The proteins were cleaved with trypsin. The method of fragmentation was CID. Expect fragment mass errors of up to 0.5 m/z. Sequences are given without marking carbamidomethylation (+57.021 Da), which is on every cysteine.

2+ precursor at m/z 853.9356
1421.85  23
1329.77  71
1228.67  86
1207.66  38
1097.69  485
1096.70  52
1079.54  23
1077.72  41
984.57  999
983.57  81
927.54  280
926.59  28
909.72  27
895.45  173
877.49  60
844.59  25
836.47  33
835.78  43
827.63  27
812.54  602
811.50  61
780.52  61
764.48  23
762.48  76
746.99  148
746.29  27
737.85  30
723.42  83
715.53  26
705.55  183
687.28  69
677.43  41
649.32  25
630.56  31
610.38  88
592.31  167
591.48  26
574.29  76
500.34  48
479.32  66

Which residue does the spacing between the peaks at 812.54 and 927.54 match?
The spacing of 115.00 matches aspartate (D), whose residue mass is 115.03.

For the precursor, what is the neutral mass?
(m/z − 1.00728) × 2 = 1705.857 Da.

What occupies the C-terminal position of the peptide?
R, that is, arginine.

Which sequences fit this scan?
- ITYTMIGDPSQTITR[+10.0083] 99%

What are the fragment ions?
{"b4": 479.32, "y4": 500.34, "b5-H2O": 592.31, "b5": 610.38, "b6-H2O": 705.55, "y6": 715.53, "b6": 723.42, "y13^2": 746.99, "b7-H2O": 762.48, "b7": 780.52, "y7": 812.54, "b8-H2O": 877.49, "b8": 895.45, "y8": 927.54, "y9": 984.57, "b10": 1079.54, "y10": 1097.69, "b11": 1207.66, "y11": 1228.67, "y12": 1329.77, "b13": 1421.85}

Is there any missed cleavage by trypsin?
No, none.

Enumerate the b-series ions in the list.
b4, b5, b6, b7, b8, b10, b11 and b13.

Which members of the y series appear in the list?
y4, y6, y7, y8, y9, y10, y11, y12 and y13.

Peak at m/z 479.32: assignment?
It is b4 at m/z 479.32: the first 4 residues (ITYT), charge 1+.